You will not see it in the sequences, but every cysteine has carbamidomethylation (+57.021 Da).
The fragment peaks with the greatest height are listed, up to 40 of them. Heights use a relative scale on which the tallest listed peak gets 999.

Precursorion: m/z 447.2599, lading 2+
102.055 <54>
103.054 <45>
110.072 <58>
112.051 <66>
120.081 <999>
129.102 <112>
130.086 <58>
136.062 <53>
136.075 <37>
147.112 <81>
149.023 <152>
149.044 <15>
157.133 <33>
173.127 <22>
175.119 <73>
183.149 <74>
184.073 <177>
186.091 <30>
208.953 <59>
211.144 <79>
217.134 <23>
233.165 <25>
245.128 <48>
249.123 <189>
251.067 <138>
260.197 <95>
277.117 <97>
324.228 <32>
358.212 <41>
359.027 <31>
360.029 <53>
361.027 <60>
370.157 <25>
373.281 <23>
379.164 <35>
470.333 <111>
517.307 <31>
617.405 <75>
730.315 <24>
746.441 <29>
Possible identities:
- FEFPIIK (99%)
PTMs: none
Formula: C46H68N8O10
Monoisotopic mass: 892.5058 Da
Mass error: -0.7 ppm
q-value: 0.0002
From protein: Uncharacterized protein (D9Q98_009543, A0A9D4TFB3)
Measured neutral mass: 892.505 Da
Order not fixed by the main ion series: none
Peak annotations: 147.11 -> y1, 260.20 -> y2, 373.28 -> y3, 470.33 -> y4, 617.41 -> y5, 746.44 -> y6, 277.12 -> b2, 129.10 -> y1-H2O, 130.09 -> y1-NH3, 249.12 -> a2, 183.15 -> int PI-CO, 211.14 -> int PI, 217.13 -> int FP-CO, 245.13 -> int FP, 324.23 -> int PII, 358.21 -> int FPI, 102.06 -> imm. E, 120.08 -> imm. F

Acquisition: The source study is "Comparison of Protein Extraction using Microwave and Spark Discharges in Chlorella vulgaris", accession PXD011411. Organism: Chlorella vulgaris. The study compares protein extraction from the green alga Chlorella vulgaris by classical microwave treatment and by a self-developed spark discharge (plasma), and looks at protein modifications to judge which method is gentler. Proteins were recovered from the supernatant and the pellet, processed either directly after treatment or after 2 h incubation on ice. Sample details: material: whole cells; treatment: spark discharge; extract: pellet; time: directly processed. Enzyme used for proteolysis: trypsin. These are HCD spectra acquired on Q Exactive.